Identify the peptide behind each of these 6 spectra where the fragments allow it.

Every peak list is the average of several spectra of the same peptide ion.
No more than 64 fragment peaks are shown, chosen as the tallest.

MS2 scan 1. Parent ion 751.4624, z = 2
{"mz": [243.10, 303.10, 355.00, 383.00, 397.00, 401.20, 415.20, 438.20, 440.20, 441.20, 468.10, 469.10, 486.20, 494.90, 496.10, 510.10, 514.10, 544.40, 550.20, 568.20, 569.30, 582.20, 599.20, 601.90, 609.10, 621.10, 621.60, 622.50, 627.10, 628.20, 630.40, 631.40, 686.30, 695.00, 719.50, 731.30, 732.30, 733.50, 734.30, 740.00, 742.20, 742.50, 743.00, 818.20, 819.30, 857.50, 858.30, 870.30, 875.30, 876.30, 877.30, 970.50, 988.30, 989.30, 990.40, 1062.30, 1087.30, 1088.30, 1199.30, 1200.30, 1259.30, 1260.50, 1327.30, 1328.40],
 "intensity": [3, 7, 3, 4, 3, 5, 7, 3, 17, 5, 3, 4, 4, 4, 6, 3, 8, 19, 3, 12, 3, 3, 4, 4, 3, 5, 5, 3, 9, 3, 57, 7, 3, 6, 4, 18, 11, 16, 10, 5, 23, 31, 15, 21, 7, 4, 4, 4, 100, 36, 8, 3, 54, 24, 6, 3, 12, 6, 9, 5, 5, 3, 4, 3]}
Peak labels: y3 +LLR at 401.20 | y4 +L at 514.10 | y5 +L at 627.10 | y10^2 at 630.40 | b2 +EI at 243.10 | b7 at 875.30 | b8 +L at 988.30 | y3-H2O at 383.00 | y4-H2O at 496.10 | parent-H2O^2 at 742.50 | y5 13C at 628.20 | b7 13C at 876.30 | b8 13C at 989.30
Proposed sequence: EILFMQLLLLLR
Chance of being right: 0.75

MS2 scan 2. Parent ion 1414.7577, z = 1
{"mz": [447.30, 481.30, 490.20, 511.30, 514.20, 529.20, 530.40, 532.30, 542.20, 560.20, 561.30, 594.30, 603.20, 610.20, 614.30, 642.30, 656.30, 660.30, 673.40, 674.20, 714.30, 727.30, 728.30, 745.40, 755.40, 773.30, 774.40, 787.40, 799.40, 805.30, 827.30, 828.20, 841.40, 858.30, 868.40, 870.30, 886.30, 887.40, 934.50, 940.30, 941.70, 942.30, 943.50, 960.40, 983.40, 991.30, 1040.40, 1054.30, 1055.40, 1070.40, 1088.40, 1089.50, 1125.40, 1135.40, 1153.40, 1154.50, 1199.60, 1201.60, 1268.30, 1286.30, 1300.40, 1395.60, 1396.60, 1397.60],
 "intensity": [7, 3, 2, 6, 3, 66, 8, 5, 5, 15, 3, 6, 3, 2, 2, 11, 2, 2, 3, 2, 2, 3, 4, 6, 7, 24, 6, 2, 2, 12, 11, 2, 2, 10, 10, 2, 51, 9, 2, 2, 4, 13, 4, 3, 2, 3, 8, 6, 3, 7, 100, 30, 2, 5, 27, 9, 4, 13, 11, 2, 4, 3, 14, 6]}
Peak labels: y5 at 529.20 | y6 +I at 642.30 | y7 +Y at 805.30 | y10 +PGE at 1088.40 | y11 +I at 1201.60 | b8 at 773.30 | b9 +I at 886.30 | b12 +PAV at 1153.40 | b9-H2O at 868.40 | a9 at 858.30 | parent-H2O at 1396.60 | b8 13C at 774.40 | b9 13C at 887.40 | y10 13C at 1089.50 | b12 13C at 1154.50
Proposed sequence: GGVIPGEYIPAVDK
Chance of being right: 0.99

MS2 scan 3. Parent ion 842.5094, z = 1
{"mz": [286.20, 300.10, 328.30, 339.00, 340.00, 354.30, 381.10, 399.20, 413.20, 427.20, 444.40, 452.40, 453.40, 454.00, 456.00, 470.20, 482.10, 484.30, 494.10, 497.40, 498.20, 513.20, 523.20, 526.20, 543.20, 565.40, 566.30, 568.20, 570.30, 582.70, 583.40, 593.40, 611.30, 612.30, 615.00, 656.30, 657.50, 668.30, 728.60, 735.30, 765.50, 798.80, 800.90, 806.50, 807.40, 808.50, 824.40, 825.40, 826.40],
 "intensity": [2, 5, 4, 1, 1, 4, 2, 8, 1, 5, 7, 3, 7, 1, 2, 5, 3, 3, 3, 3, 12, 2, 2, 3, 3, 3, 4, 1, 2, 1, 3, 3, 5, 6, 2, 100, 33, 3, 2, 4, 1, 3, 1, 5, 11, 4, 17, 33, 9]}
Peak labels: y6 at 656.30 | b5 at 498.20 | parent-H2O at 824.40 | parent-NH3 at 825.40
Proposed sequence: GELVVLGR
Chance of being right: 0.99

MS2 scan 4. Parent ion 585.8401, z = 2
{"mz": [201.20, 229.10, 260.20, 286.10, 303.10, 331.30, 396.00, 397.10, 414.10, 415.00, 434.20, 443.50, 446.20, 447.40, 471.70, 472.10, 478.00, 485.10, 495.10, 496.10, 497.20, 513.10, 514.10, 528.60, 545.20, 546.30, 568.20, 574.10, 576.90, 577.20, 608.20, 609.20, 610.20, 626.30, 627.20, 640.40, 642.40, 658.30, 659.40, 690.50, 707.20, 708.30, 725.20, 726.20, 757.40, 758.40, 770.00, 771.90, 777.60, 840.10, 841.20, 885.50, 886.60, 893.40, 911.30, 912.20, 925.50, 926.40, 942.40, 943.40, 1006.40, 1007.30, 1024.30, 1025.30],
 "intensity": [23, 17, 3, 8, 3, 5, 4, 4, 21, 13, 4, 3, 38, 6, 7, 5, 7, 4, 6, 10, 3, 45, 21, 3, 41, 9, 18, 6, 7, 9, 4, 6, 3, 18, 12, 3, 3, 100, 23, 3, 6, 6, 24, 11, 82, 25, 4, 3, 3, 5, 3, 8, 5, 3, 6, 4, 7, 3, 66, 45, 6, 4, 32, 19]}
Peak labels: y2 +IK at 260.20 | y3 +A at 331.30 | y4 +D at 446.20 | y5 +V at 545.20 | y6 +L at 658.30 | y7 +V at 757.40 | y8 +Q at 885.50 | y9 +G at 942.40 | y9^2 at 471.70 | b2 +DL at 229.10 | b3 +G at 286.10 | b4 +Q at 414.10 | b5 +V at 513.10 | b6 +L at 626.30 | b7 +V at 725.20 | b9 +DA at 911.30 | b10 +I at 1024.30 | y6-H2O at 640.40 | y9-NH3 at 925.50 | b4-H2O at 396.00 | b4-NH3 at 397.10 | b5-H2O at 495.10 | b5-NH3 at 496.10 | b6-H2O at 608.20 | b6-NH3 at 609.20 | b7-H2O at 707.20 | b7-NH3 at 708.30 | b9-H2O at 893.40 | b10-H2O at 1006.40 | a2 at 201.20 | y4 13C at 447.40 | b5-NH3 13C at 497.20 | y5 13C at 546.30 | y6 13C at 659.40 | b7 13C at 726.20 | y7 13C at 758.40 | y8 13C at 886.60 | b9 13C at 912.20 | y9-NH3 13C at 926.40 | y9 13C at 943.40 | b10 13C at 1025.30
Proposed sequence: DLGQVLVDAIK
Chance of being right: 0.99

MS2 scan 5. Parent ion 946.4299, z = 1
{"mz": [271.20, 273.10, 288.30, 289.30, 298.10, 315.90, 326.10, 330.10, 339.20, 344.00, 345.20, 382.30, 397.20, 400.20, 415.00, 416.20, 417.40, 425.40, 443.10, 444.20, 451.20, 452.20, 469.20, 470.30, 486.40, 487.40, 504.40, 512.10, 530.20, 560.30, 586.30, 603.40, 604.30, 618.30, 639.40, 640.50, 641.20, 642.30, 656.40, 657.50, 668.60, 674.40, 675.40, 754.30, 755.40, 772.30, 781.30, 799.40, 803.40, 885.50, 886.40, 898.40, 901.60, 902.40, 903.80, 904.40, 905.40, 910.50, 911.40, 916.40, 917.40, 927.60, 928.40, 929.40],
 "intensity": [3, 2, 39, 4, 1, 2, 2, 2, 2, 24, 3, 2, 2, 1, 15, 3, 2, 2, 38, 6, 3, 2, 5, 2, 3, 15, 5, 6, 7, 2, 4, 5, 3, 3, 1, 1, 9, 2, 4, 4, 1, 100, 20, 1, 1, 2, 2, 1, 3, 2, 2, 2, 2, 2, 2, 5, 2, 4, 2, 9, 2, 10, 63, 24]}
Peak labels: y2 +IR at 288.30 | y6 at 674.40 | b3 +C(+39.99)EA at 344.00 | b4 +V at 443.10 | y4-NH3 at 487.40 | b6-H2O at 641.20 | a4 at 415.00 | parent-H2O at 928.40 | b4 13C at 444.20 | b6-H2O 13C at 642.30 | y6 13C at 675.40
Proposed sequence: C(+39.99)EAVSEIR
Chance of being right: 0.99

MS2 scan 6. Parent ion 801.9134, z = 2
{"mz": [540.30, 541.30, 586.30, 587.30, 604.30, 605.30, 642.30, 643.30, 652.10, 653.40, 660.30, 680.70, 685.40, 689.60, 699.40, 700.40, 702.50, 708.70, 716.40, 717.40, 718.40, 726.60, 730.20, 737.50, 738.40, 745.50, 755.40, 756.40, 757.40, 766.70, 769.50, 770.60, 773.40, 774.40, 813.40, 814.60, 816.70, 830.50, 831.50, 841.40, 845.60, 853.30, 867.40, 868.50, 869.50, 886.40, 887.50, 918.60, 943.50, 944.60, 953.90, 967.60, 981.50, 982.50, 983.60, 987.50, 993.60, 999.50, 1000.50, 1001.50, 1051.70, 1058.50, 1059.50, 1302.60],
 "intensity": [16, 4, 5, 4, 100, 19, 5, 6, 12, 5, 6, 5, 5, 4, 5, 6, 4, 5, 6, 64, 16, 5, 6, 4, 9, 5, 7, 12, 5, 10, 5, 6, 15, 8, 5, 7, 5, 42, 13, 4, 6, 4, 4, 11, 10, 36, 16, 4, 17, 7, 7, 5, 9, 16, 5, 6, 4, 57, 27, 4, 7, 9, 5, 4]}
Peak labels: y6 at 604.30 | y7 +L at 717.40 | y8 +L at 830.50 | y9 +L at 943.50 | y10 +D at 1058.50 | y12^2 +PF at 652.10 | y14^2 +DN at 766.70 | b6 at 660.30 | b7 +L at 773.40 | b8 +L at 886.40 | b9 +L at 999.50 | y6-H2O at 586.30 | y7-H2O at 699.40 | y8-NH3 at 813.40 | b6-H2O at 642.30 | b6-NH3 at 643.30 | b7-H2O at 755.40 | b7-NH3 at 756.40 | b8-H2O at 868.50 | b9-H2O at 981.50 | b9-NH3 at 982.50 | y6 13C at 605.30 | y7 13C at 718.40 | b7-NH3 13C at 757.40 | b7 13C at 774.40 | y8 13C at 831.50 | b8 13C at 887.50 | y9 13C at 944.60 | b9-NH3 13C at 983.60 | b9 13C at 1000.50 | y10 13C at 1059.50
Proposed sequence: ADNPFDLLLPAAM(+15.99)AK
Chance of being right: 0.99

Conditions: In terms of species, the sample is from Escherichia coli. These are CID spectra. Fragment tolerance: 0.5 m/z.